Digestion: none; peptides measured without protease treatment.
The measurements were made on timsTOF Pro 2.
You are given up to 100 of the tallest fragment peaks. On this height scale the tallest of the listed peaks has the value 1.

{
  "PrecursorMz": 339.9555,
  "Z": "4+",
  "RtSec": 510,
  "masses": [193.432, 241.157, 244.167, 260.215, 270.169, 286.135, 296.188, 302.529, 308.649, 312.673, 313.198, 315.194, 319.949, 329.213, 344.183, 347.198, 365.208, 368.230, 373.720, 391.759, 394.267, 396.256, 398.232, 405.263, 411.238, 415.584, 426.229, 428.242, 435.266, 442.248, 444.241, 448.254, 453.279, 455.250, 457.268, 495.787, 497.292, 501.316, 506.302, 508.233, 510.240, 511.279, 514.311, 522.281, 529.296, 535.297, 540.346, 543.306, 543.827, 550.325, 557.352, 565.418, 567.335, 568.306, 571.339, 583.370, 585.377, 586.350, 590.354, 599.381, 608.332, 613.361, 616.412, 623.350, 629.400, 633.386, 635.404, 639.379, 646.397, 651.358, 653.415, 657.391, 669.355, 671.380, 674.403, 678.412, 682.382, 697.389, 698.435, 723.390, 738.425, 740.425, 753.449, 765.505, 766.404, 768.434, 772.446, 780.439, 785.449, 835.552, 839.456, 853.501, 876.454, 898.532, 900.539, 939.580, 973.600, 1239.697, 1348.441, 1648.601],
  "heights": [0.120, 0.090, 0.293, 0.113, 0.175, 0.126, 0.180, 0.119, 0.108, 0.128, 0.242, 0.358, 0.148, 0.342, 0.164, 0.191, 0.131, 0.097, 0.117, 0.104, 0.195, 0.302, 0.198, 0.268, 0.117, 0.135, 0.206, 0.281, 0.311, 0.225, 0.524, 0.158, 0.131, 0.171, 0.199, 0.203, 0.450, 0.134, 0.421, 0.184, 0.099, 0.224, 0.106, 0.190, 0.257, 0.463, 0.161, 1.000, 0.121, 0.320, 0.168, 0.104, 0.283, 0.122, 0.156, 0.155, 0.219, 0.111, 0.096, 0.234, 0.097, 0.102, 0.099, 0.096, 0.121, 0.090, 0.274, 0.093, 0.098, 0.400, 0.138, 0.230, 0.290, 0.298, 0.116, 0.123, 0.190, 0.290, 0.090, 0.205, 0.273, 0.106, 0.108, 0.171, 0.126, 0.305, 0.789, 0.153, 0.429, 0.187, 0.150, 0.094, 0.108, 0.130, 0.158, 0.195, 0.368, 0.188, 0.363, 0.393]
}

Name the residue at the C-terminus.
K, lysine.

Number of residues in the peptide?
12 residues long.

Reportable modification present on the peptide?
No, none to report.

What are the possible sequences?
SKIQKTKVEAPK
Probability: 99%
Runners-up: nothing close

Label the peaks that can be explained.
244.167 is y2, 315.194 is y3, 329.213 is b3, 426.229 is y4-H2O, 428.242 is int(KVEA), 442.248 is y8-NH3(2+), 444.241 is y4, 457.268 is b4, 506.302 is y9-NH3(2+), 543.306 is y5, 567.335 is b5-H2O, 571.339 is y10(2+), 585.377 is b5, 635.404 is y11(2+), 653.415 is y6-H2O, 671.380 is y6, 772.446 is y7, 900.539 is y8